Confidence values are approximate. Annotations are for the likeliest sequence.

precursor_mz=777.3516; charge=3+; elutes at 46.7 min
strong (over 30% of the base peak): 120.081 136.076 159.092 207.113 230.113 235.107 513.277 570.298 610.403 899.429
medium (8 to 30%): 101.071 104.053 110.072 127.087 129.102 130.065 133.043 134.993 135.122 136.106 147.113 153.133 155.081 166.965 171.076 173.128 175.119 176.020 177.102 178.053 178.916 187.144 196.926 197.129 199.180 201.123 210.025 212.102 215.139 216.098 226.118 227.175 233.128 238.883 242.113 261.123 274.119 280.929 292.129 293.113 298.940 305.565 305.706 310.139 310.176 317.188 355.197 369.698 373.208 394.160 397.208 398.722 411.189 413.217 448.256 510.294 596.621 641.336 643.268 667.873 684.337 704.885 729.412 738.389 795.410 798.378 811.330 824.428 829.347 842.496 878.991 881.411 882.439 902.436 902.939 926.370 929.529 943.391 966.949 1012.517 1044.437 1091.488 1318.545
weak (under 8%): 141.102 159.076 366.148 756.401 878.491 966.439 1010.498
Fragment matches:
y1+ +K 147.113
y2+ +Y 310.176
y3+ +S 397.208
y4+ +L 510.294
y6+ +CA 684.337
y7+ +N 798.378
y8+ +T 899.429
y9+ +I 1012.517
b2+ +SF 235.107
b12+ 1318.545
y1-H2O+ 129.102
y8-H2O+ 881.411
a2+ 207.113
SAIT internal 373.208
imm F 120.081
imm Y 136.076
ID: SFSTYDKDTDSAITNCALSYK (secure, 99%)
Modifications: none; Theoretical neutral mass: 2329.0420 Da; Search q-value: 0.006; Source protein: Tenascin (Tnc, Q80YX1); Protein positions: 2030-2050; Observed mass: 2329.033 Da

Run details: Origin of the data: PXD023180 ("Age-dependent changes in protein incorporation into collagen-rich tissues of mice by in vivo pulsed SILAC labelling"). Organism(s): Mus musculus. Recorded for this sample: treatment: pulsed SILAC heavy lysine diet. The digest was prepared with trypsin. Fragmentation type: HCD.